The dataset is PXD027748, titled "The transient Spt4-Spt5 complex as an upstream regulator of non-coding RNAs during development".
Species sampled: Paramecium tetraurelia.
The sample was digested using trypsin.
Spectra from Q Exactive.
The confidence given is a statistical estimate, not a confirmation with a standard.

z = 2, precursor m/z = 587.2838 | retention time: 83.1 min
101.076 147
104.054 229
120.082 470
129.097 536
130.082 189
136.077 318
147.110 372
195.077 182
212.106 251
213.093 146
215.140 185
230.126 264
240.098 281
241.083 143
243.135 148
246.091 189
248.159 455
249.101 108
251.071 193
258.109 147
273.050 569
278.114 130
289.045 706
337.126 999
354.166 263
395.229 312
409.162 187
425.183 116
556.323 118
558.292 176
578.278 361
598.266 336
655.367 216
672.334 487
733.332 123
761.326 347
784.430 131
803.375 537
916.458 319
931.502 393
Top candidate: QELMNYFTK [near certain]
Elemental formula: C53H80N12O16S
Theoretical neutral mass: 1172.5536 Da
Bond coverage: 6 of 8
Observed mass: 1172.553 Da
Order taken from the database: Q1-E2, T8-K9
Annotated peaks: 104.054 -> imm. M | 120.082 -> imm. F | 136.077 -> imm. Y | 215.140 -> int EL-CO | 240.098 -> b2-H2O | 241.083 -> b2-NH3 | 243.135 -> int EL | 246.091 -> int MN | 248.159 -> y2 | 258.109 -> b2 | 278.114 -> int NY | 354.166 -> b3-NH3 | 395.229 -> y3 | 425.183 -> int NYF | 558.292 -> y4 | 578.278 -> prec-H2O^2 | 598.266 -> b5-H2O | 672.334 -> y5 | 761.326 -> b6-H2O | 803.375 -> y6 | 916.458 -> y7